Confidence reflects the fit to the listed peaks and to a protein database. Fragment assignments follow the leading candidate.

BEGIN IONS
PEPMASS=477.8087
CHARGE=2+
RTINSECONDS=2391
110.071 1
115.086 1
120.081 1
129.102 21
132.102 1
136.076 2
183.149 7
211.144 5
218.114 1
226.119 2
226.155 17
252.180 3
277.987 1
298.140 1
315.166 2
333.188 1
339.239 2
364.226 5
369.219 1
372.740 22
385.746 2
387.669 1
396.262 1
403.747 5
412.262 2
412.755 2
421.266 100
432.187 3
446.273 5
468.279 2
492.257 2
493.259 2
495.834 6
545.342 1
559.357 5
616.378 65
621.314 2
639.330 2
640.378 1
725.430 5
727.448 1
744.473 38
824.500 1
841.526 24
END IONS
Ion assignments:
mz,ion
333.188,y3 +RSA
446.273,y4 +I
559.357,y5 +L
616.378,y6 +G
744.473,y7 +K
372.740,y7²⁺
841.526,y8 +P
421.266,y8²⁺
211.144,b2 +IP
339.239,b3 +K
396.262,b4 +G
727.448,y7-NH3
364.226,y7-NH3²⁺
824.500,y8-NH3
412.262,y8-H2O²⁺
412.755,y8-NH3²⁺
183.149,a2
226.155,internal PK
Possible identities:
#1 IPKGLIRSA | 0.99
Modifications: none; Formula: C43H79N13O11; Error: +0.7 ppm; Explained intensity: 81%; Source protein: Gamma-interferon-inducible protein 16 (IFI16, Q16666); Location: 661-669; Taxon: Homo sapiens; Observed mass: 953.603 Da; Order taken from the database: R7-A9

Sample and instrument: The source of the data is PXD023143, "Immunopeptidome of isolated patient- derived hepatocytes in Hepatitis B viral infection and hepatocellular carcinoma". The analysed material came from Homo sapiens. Conditions of this sample: extract: HLA-I bound peptides (immunoprecipitation). The peptides were not produced by a protease digestion step. Mass spectrometer: Orbitrap Fusion Lumos. Fragmentation method: HCD.